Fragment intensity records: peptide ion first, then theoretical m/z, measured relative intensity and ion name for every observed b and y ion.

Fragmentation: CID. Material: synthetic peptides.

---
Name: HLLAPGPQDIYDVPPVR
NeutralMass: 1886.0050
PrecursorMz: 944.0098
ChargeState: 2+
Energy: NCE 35
msms:
  364.234: 6  # b3
  407.732: 2  # b8(2+)
  435.271: 31  # b4
  468.293: 28  # y4
  532.324: 1  # b5
  567.361: 46  # y5
  589.346: 2  # b6
  682.388: 3  # y6
  726.878: 23  # y13(2+)
  762.396: 10  # y14(2+)
  814.457: 2  # b8
  818.938: 2  # y15(2+)
  845.452: 5  # y7
  875.480: 3  # y16(2+)
  929.484: 11  # b9
  958.536: 11  # y8
  1042.568: 3  # b10
  1073.563: 2  # y9
  1205.631: 2  # b11
  1298.674: 6  # y11
  1320.658: 31  # b12
  1355.695: 9  # y12
  1419.727: 30  # b13
  1452.748: 100  # y13
  1523.785: 19  # y14
  1636.869: 20  # y15
  1712.901: 3  # b16

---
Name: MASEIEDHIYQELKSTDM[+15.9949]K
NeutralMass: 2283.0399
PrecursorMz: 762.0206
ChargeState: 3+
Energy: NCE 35
msms:
  294.148: 19  # y2
  419.159: 2  # b4
  419.721: 3  # y7(2+)
  532.244: 2  # b5
  548.271: 1  # y9(2+)
  597.255: 7  # y5
  629.803: 2  # y10(2+)
  659.293: 3  # b11(2+)
  661.286: 2  # b6
  686.345: 2  # y11(2+)
  723.814: 4  # b12(2+)
  725.350: 7  # y6
  754.874: 3  # y12(2+)
  776.313: 1  # b7
  780.356: 2  # b13(2+)
  812.388: 7  # y13(2+)
  838.434: 2  # y7
  876.909: 21  # y14(2+)
  887.919: 2  # b15(2+)
  913.372: 2  # b8
  933.451: 21  # y15(2+)
  967.477: 2  # y8
  995.957: 100  # b17(2+)
  997.972: 12  # y16(2+)
  1026.456: 3  # b9
  1041.488: 47  # y17(2+)
  1069.474: 2  # b18(2+)
  1077.007: 13  # y18(2+)
  1095.535: 1  # y9
  1189.519: 3  # b10
  1258.598: 2  # y10
  1317.578: 1  # b11
  1446.621: 3  # b12
  1559.705: 3  # b13

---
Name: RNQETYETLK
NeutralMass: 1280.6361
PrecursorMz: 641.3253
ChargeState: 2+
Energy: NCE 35
msms:
  260.197: 16  # y2
  271.151: 5  # b2
  315.154: 2  # b5(2+)
  361.245: 33  # y3
  396.685: 5  # b6(2+)
  399.210: 5  # b3
  442.224: 5  # y7(2+)
  461.207: 9  # b7(2+)
  490.287: 14  # y4
  506.253: 7  # y8(2+)
  511.731: 28  # b8(2+)
  528.253: 33  # b4
  568.273: 19  # b9(2+)
  629.300: 84  # b5
  653.350: 5  # y5
  754.398: 19  # y6
  792.363: 42  # b6
  883.441: 5  # y7
  921.406: 100  # b7
  1011.499: 2  # y8
  1022.454: 88  # b8
  1125.542: 9  # y9
  1135.538: 91  # b9

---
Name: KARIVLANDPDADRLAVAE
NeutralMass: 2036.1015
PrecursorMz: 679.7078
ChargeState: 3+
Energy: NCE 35
msms:
  219.098: 8  # y2
  318.166: 2  # y3
  341.242: 1  # b6(2+)
  376.761: 2  # b7(2+)
  389.203: 1  # y4
  433.782: 3  # b8(2+)
  491.296: 61  # b9(2+)
  502.287: 1  # y5
  528.770: 26  # y10(2+)
  539.822: 3  # b10(2+)
  568.393: 4  # b5
  586.283: 1  # y11(2+)
  597.336: 9  # b11(2+)
  632.854: 4  # b12(2+)
  643.305: 2  # y12(2+)
  658.388: 5  # y6
  690.367: 2  # b13(2+)
  735.365: 1  # y14(2+)
  752.514: 2  # b7
  768.418: 2  # b14(2+)
  773.415: 2  # y7
  824.960: 7  # b15(2+)
  844.452: 5  # y8
  860.479: 41  # b16(2+)
  866.557: 4  # b8
  910.013: 100  # b17(2+)
  945.531: 45  # b18(2+)
  955.010: 5  # y18(2+)
  959.479: 3  # y9
  981.584: 20  # b9
  1056.532: 24  # y10
  1171.559: 1  # y11

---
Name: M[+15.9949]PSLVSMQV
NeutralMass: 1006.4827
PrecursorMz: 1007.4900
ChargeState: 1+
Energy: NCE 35
msms:
  332.127: 3  # b3
  377.185: 2  # y3
  445.212: 7  # b4
  464.217: 3  # y4
  544.280: 38  # b5
  563.286: 8  # y5
  631.312: 18  # b6
  676.370: 9  # y6
  762.352: 32  # b7
  763.402: 5  # y7
  860.455: 2  # y8
  890.411: 100  # b8

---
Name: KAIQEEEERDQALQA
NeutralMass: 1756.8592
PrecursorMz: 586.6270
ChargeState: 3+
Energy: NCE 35
msms:
  200.139: 3  # b2
  218.114: 5  # y2
  313.223: 1  # b3
  331.198: 1  # y3
  557.280: 57  # b9(2+)
  678.823: 11  # b11(2+)
  714.342: 67  # b12(2+)
  770.884: 100  # b13(2+)
  779.871: 2  # y13(2+)
  834.913: 29  # b14(2+)
  930.464: 2  # y8